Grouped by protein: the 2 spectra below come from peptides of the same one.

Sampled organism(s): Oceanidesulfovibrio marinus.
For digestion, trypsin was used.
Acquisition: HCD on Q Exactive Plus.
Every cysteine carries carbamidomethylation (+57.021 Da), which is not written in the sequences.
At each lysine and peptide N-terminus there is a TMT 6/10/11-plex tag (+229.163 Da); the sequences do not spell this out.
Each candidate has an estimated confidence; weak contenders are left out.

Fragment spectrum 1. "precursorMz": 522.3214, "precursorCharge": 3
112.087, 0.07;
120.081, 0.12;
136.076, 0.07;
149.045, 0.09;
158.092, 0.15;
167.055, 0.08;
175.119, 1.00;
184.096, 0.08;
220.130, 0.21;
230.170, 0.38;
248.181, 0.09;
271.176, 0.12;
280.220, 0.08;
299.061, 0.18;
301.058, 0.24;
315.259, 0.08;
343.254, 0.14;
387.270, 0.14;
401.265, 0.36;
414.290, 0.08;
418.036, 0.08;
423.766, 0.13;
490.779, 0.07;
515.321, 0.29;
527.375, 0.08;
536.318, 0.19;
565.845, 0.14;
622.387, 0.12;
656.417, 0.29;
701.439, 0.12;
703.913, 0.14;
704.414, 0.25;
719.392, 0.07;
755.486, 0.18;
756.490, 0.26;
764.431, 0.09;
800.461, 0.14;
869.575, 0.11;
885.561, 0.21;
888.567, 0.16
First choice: KVDLDTLFR, probability 99%
Explained peaks:
  175.119 y1
  230.170 cleaved tag
  401.265 b3(2+)
  515.321 b5(2+)
  536.318 y4
  158.092 y1-NH3
  565.845 b6(2+)
  622.387 b7(2+)
  120.081 imm. F
  764.431 y6
  112.087 imm. R-NH3
Probable second peptide in the scan: LALEVLR/2 at m/z 521.84, with y3 387.270, b2 414.290, b3 527.375, b4 656.417, b5 755.486

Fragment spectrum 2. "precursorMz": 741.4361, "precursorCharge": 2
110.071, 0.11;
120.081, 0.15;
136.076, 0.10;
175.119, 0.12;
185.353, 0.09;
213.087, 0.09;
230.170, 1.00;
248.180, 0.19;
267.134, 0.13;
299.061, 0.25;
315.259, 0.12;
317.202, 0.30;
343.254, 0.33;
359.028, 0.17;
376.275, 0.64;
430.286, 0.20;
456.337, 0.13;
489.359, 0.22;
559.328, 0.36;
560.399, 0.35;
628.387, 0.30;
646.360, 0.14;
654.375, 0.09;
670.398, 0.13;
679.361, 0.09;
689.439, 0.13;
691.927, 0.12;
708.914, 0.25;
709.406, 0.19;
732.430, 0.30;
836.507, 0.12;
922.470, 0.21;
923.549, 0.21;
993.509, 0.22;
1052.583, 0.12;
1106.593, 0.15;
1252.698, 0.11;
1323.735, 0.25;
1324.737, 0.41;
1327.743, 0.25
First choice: SLESFEALK, probability 99%
Explained peaks:
  230.170 cleaved tag
  376.275 y1
  559.328 b3
  560.399 y3
  317.202 b1
  732.430 precursor-H2O(2+)
  489.359 y2
  993.509 b7
  922.470 b6
  430.286 b2
  1106.593 b8
  120.081 imm. F
  646.360 b4
  689.439 y4
  1052.583 y7
  836.507 y5

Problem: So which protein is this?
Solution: C-terminal binding protein (DQK91_15295, A0A6P1ZD28).

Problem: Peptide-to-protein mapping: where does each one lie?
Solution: KVDLDTLFR (191-199), SLESFEALK (291-299).

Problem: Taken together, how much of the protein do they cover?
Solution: The coverage comes to 18 of 329 residues, or 5%.